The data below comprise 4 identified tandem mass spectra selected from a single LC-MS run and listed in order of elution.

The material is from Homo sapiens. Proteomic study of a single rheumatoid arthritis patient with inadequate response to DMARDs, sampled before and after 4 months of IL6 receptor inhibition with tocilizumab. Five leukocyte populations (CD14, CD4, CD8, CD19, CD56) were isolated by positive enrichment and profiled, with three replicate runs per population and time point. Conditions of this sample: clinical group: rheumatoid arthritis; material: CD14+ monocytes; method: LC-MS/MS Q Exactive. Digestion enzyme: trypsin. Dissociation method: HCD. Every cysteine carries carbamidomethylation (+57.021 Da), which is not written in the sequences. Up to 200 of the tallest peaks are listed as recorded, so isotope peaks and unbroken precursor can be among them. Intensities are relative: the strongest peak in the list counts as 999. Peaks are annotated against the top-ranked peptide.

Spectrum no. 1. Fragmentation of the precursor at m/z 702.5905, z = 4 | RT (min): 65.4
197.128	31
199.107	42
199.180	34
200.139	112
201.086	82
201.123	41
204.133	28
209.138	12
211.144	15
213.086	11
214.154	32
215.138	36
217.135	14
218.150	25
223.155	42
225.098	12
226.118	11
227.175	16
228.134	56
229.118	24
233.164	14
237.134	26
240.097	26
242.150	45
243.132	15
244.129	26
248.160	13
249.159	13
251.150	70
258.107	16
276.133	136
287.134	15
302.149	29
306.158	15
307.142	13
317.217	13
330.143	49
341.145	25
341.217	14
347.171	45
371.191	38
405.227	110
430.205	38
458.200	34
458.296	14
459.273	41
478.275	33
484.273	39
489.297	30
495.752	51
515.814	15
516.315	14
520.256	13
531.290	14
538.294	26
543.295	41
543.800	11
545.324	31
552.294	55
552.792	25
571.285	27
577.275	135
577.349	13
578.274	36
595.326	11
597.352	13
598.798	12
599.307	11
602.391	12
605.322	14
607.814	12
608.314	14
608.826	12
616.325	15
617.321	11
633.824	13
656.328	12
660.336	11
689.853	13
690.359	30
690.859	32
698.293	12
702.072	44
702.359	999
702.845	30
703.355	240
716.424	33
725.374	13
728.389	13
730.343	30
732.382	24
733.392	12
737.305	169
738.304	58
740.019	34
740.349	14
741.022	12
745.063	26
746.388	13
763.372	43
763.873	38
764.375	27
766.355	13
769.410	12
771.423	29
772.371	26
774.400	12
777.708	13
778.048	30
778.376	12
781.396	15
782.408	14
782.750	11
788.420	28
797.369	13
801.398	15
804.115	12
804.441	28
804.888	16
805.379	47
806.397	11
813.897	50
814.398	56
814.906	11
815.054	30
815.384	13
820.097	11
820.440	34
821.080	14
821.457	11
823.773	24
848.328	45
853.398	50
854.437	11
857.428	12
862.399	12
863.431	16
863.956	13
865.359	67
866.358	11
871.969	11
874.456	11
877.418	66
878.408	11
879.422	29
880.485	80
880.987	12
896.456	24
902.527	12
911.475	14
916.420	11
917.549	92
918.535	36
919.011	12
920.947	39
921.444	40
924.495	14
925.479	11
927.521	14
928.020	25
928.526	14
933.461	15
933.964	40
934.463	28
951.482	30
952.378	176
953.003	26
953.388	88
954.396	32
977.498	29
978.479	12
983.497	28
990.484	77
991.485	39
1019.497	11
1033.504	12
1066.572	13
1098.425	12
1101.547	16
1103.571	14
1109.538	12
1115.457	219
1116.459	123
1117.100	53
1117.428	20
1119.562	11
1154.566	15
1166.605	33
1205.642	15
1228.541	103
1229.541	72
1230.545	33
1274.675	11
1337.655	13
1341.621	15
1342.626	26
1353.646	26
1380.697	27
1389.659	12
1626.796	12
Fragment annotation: 201.09 -> b2 | 306.16 -> y2 | 330.14 -> b3-H2O | 347.17 -> internal AFQ | 405.23 -> y3 | 430.21 -> internal DRTG | 458.20 -> b4-H2O | 520.26 -> y4 | 571.29 -> b5-H2O | 577.28 -> y5 | 578.27 -> y5 M+1 | 737.31 -> y6 | 738.30 -> y6 M+1 | 740.02 -> y19³⁺ | 740.35 -> y19³⁺ M+1 | 777.71 -> y20³⁺ | 778.05 -> y20³⁺ M+1 | 778.38 -> y20³⁺ M+2 | 865.36 -> y7 | 866.36 -> y7 M+1 | 978.48 -> y17²⁺ | 1098.43 -> y9-NH3 | 1115.46 -> y9 | 1116.46 -> y9 M+1 | 1228.54 -> y10 | 1229.54 -> y10 M+1 | 1230.55 -> y10 M+2 | 1341.62 -> y11 | 1342.63 -> y11 M+1
Best match: EAFQLFDRTGDGKILYSQCGDVMR selected as M+1
Certainty: good
Stretches of unproven order: E1-A2, F3-Q4, F6-D7, R8-K13, Y16-S17, M23-R24

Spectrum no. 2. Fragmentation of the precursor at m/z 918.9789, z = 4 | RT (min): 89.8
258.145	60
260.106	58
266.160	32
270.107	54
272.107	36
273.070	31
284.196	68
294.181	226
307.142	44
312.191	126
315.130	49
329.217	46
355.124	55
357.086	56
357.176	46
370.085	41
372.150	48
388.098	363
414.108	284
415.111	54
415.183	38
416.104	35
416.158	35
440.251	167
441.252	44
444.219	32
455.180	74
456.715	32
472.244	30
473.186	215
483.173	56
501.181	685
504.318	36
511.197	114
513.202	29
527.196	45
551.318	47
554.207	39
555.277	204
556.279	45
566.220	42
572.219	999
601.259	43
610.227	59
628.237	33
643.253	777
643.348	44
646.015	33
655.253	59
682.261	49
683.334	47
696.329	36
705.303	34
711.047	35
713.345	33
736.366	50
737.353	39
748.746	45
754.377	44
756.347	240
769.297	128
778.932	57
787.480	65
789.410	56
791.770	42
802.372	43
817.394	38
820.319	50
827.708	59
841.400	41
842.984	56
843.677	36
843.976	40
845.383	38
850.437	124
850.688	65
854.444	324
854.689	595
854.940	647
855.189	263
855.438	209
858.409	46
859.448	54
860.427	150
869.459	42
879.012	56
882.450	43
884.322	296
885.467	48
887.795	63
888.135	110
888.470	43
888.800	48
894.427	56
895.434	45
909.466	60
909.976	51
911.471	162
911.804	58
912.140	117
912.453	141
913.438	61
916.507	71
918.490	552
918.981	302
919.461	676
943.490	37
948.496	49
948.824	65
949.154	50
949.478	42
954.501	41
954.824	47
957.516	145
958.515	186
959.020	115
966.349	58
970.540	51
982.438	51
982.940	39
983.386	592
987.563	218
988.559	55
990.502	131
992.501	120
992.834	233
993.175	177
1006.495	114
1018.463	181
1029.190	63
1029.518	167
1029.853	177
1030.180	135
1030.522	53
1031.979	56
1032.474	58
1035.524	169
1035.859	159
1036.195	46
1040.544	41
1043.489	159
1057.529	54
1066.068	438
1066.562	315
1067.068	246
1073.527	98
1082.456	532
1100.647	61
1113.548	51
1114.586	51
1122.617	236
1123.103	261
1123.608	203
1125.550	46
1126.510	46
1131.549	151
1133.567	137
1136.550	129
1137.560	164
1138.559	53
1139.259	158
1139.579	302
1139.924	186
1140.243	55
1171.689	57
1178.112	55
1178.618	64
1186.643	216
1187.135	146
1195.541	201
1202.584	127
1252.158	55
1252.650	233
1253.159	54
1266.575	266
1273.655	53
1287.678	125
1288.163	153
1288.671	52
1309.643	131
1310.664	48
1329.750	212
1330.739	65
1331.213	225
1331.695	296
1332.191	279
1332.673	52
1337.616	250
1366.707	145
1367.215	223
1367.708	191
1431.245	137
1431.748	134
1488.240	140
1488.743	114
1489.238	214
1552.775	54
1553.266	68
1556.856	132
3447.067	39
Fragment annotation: 258.15 -> b3 | 551.32 -> b6-H2O | 711.05 -> y20³⁺ | 748.75 -> y21³⁺ | 778.93 -> y15²⁺ | 787.48 -> y7 | 842.98 -> y16²⁺ | 854.44 -> y32⁴⁺ | 854.69 -> y32⁴⁺ M+1 | 854.94 -> y32⁴⁺ M+2 | 855.19 -> y32⁴⁺ M+3 | 887.80 -> y25³⁺ | 888.14 -> y25³⁺ M+1 | 888.47 -> y25³⁺ M+2 | 888.80 -> y25³⁺ M+3 | 911.47 -> y26³⁺ | 911.80 -> y26³⁺ M+1 | 912.14 -> y26³⁺ M+2 | 916.51 -> y8 | 958.52 -> y18²⁺ | 959.02 -> y18²⁺ M+1 | 970.54 -> y9-NH3 | 987.56 -> y9 | 988.56 -> y9 M+1 | 992.50 -> y28³⁺ | 992.83 -> y28³⁺ M+1 | 993.18 -> y28³⁺ M+2 | 1066.07 -> y20²⁺ | 1066.56 -> y20²⁺ M+1 | 1067.07 -> y20²⁺ M+2 | 1100.65 -> y10 | 1122.62 -> y21²⁺ | 1171.69 -> y11 | 1178.11 -> y22-NH3²⁺ | 1178.62 -> y22-NH3²⁺ M+1 | 1186.64 -> y22²⁺ | 1187.14 -> y22²⁺ M+1 | 1252.16 -> y23²⁺ | 1252.65 -> y23²⁺ M+1 | 1253.16 -> y23²⁺ M+2 | 1287.68 -> y24²⁺ | 1329.75 -> y13 | 1331.21 -> y25²⁺ | 1366.71 -> y26²⁺ | 1367.22 -> y26²⁺ M+1 | 1367.71 -> y26²⁺ M+2 | 1488.24 -> y28²⁺ | 1488.74 -> y28²⁺ M+1 | 1489.24 -> y28²⁺ M+2 | 1556.86 -> y15
Best match: ASVPTIQDQASAMQLSQCAKNLGTALAELRTAAQK selected as M+1
Certainty: good
Stretches of unproven order: A1-V3, P4-Q7, D8-Q9, S16-Q17, C18-A19, N21-L22, G23-T24, L29-K35

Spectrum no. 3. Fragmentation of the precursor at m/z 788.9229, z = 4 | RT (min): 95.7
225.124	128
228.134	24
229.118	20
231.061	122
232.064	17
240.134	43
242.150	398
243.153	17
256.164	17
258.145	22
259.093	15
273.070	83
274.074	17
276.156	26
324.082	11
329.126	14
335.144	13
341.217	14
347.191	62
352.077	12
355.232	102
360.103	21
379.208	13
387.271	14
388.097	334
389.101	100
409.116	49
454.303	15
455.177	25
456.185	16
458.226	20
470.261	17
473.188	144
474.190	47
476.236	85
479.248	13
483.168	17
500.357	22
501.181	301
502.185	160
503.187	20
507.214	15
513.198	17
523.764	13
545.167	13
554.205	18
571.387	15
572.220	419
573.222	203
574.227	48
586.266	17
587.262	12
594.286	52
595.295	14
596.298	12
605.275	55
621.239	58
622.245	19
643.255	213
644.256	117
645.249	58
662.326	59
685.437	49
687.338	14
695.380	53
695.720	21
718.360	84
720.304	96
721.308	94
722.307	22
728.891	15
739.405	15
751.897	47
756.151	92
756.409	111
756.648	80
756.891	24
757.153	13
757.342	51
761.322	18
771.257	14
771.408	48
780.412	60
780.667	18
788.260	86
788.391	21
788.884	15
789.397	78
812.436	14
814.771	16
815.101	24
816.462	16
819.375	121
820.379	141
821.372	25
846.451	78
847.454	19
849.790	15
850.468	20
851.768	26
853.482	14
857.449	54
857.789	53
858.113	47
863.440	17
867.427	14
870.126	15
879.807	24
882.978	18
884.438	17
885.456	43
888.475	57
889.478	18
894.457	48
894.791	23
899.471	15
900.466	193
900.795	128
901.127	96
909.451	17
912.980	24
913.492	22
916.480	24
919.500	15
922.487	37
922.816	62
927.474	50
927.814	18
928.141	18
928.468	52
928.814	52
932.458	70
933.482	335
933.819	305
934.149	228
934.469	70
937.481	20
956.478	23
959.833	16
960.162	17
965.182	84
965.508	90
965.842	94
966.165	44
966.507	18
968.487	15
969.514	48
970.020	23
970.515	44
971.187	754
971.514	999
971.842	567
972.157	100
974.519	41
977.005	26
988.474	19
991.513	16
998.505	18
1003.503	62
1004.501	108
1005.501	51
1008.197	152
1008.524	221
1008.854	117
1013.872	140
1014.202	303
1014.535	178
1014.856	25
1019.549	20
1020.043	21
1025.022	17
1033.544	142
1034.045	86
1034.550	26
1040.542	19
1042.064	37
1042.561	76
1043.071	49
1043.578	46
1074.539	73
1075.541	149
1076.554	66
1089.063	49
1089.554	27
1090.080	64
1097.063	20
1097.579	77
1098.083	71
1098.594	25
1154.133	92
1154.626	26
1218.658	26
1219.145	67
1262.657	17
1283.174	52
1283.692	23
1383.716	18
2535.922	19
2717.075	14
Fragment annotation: 225.12 -> b2-NH3 | 242.15 -> b2 | 243.15 -> b2 M+1 | 258.15 -> y2-H2O | 276.16 -> y2 | 341.22 -> internal QLV | 347.19 -> y3 | 355.23 -> b3 | 454.30 -> b4 | 458.23 -> y4-H2O | 470.26 -> internal QLVE | 476.24 -> y4 | 479.25 -> y8-NH3²⁺ | 605.28 -> y5 | 695.38 -> y18³⁺ | 695.72 -> y18³⁺ M+1 | 718.36 -> y6 | 771.41 -> y20³⁺ | 812.44 -> b21³⁺ | 846.45 -> y7 | 847.45 -> y7 M+1 | 857.45 -> y22³⁺ | 857.79 -> y22³⁺ M+1 | 900.47 -> y23³⁺ | 900.80 -> y23³⁺ M+1 | 901.13 -> y23³⁺ M+2 | 933.48 -> y24³⁺ | 933.82 -> y24³⁺ M+1 | 934.15 -> y24³⁺ M+2 | 937.48 -> b8-NH3 | 959.83 -> b25³⁺ | 960.16 -> b25³⁺ M+1 | 971.19 -> y25³⁺ | 971.51 -> y25³⁺ M+1 | 971.84 -> y25³⁺ M+2 | 974.52 -> y8 | 1013.87 -> y26³⁺ | 1014.20 -> y26³⁺ M+1 | 1014.54 -> y26³⁺ M+2 | 1025.02 -> b18-NH3²⁺ | 1033.54 -> b18²⁺ | 1034.05 -> b18²⁺ M+1 | 1034.55 -> b18²⁺ M+2 | 1042.56 -> y18²⁺ | 1043.07 -> y18²⁺ M+1 | 1043.58 -> y18²⁺ M+2 | 1090.08 -> b19²⁺ | 1154.13 -> b20²⁺ | 1154.63 -> b20²⁺ M+1
Best match: IQLVEEELDRAQERLATALQKLEEAEK
Certainty: firm
Error: -3.2 ppm | Stretches of unproven order: L8-D9, R10-A18, E26-K27

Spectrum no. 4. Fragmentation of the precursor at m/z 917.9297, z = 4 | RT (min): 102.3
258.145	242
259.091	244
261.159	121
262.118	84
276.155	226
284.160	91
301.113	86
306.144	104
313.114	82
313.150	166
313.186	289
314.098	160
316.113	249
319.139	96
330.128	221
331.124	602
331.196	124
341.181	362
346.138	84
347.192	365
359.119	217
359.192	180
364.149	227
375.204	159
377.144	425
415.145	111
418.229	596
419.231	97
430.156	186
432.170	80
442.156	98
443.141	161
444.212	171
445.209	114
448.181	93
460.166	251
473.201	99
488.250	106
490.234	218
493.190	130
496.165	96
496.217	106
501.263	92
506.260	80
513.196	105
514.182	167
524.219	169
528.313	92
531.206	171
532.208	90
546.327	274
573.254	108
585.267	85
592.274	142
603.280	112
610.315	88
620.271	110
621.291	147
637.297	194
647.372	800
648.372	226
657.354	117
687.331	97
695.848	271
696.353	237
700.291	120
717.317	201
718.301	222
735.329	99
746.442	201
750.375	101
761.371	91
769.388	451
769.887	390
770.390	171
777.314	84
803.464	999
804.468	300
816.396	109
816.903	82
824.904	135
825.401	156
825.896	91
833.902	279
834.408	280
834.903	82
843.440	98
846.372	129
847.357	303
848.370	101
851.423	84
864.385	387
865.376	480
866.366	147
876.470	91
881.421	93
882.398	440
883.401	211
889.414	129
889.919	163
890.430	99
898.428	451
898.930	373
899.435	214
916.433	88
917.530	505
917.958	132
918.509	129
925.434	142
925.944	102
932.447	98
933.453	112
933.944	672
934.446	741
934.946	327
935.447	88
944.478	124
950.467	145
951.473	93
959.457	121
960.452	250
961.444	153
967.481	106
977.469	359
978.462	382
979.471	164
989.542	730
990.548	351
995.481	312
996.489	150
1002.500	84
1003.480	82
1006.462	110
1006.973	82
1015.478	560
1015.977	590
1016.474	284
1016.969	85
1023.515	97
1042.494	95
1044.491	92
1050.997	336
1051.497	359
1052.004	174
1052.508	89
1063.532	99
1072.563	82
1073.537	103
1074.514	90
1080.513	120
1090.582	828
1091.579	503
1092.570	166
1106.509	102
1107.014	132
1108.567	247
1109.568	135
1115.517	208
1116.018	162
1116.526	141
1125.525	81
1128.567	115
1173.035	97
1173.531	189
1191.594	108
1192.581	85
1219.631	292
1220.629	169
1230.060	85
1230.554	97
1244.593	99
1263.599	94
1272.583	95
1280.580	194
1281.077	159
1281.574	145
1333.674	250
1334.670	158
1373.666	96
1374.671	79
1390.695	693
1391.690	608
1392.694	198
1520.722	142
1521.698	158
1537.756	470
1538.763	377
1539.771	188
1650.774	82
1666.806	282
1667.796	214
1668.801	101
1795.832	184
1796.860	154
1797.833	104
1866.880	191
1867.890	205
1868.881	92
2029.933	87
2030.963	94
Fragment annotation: 258.15 -> y2-H2O | 259.09 -> internal EE | 261.16 -> internal IF | 262.12 -> internal NF | 276.16 -> y2 | 301.11 -> internal GNE | 306.14 -> internal AYA | 313.11 -> internal TND-H2O | 316.11 -> internal DEA | 319.14 -> internal FGN | 330.13 -> internal AEE | 331.12 -> internal TND | 331.20 -> a4 | 341.18 -> b4-H2O | 346.14 -> internal EAY-H2O | 347.19 -> y3 | 359.12 -> internal NDE | 359.19 -> b4 | 364.15 -> internal EAY | 375.20 -> internal NFL | 377.14 -> internal FDN | 418.23 -> y4 | 419.23 -> internal GTIF | 430.16 -> internal NDEA | 448.18 -> internal EFGN | 460.17 -> internal TNDE | 488.25 -> b5-H2O | 493.19 -> internal YAEE | 506.26 -> b5 | 528.31 -> y5-H2O | 546.33 -> y5 | 603.28 -> b6-H2O | 610.32 -> y11²⁺ | 621.29 -> b6 | 647.37 -> y6 | 648.37 -> y6 M+1 | 687.33 -> y13-NH3²⁺ | 695.85 -> y13²⁺ | 696.35 -> y13²⁺ M+1 | 717.32 -> b7-H2O | 718.30 -> b7-NH3 | 735.33 -> b7 | 746.44 -> y7 | 769.39 -> y14²⁺ | 769.89 -> y14²⁺ M+1 | 770.39 -> y14²⁺ M+2 | 803.46 -> y8 | 804.47 -> y8 M+1 | 824.90 -> y15-H2O²⁺ | 825.40 -> y15-NH3²⁺ | 825.90 -> y15-NH3²⁺ M+1 | 833.90 -> y15²⁺ | 834.41 -> y15²⁺ M+1 | 834.90 -> y15²⁺ M+2 | 864.39 -> b8-H2O | 865.38 -> b8-NH3 | 882.40 -> b8 | 883.40 -> b8 M+1 | 889.41 -> y16-H2O²⁺ | 889.92 -> y16-NH3²⁺ | 898.43 -> y16²⁺ | 898.93 -> y16²⁺ M+1 | 899.44 -> y16²⁺ M+2 | 925.43 -> y17-NH3²⁺ | 925.94 -> y17-NH3²⁺ M+1 | 933.94 -> y17²⁺ | 934.45 -> y17²⁺ M+1 | 934.95 -> y17²⁺ M+2 | 935.45 -> y17²⁺ M+3 | 967.48 -> a9 | 977.47 -> b9-H2O | 978.46 -> y26³⁺ | 989.54 -> y9 | 990.55 -> y9 M+1 | 995.48 -> b9 | 996.49 -> b9 M+1 | 1015.48 -> y18²⁺ | 1015.98 -> y18²⁺ M+1 | 1016.47 -> y18²⁺ M+2 | 1016.97 -> y18²⁺ M+3 | 1051.00 -> y19²⁺ | 1051.50 -> y19²⁺ M+1 | 1052.00 -> y19²⁺ M+2 | 1052.51 -> y19²⁺ M+3 | 1090.58 -> y10 | 1091.58 -> y10 M+1 | 1106.51 -> y20-H2O²⁺ | 1107.01 -> y20-H2O²⁺ M+1 | 1108.57 -> b10 | 1109.57 -> b10 M+1 | 1115.52 -> y20²⁺ | 1116.02 -> y20²⁺ M+1 | 1116.53 -> y20²⁺ M+2 | 1173.04 -> y21²⁺ | 1173.53 -> y21²⁺ M+1 | 1191.59 -> b11-H2O | 1192.58 -> b11-NH3 | 1219.63 -> y11 | 1220.63 -> y11 M+1 | 1230.06 -> y22²⁺ | 1230.55 -> y22²⁺ M+1 | 1280.58 -> y23²⁺ | 1281.08 -> y23²⁺ M+1 | 1281.57 -> y23²⁺ M+2 | 1333.67 -> y12 | 1334.67 -> y12 M+1 | 1373.67 -> y13-NH3 | 1374.67 -> y13-NH3 M+1 | 1390.70 -> y13 | 1391.69 -> y13 M+1 | 1392.69 -> y13 M+2 | 1537.76 -> y14 | 1538.76 -> y14 M+1 | 1539.77 -> y14 M+2 | 1666.81 -> y15 | 1667.80 -> y15 M+1 | 1668.80 -> y15 M+2 | 1795.83 -> y16 | 1866.88 -> y17 | 1867.89 -> y17 M+1 | 1868.88 -> y17 M+2 | 2029.93 -> y18
Best match: SGTIFDNFLITNDEAYAEEFGNETWGVTKAAEK selected as M+1
Certainty: good
Stretches of unproven order: S1-I4, E32-K33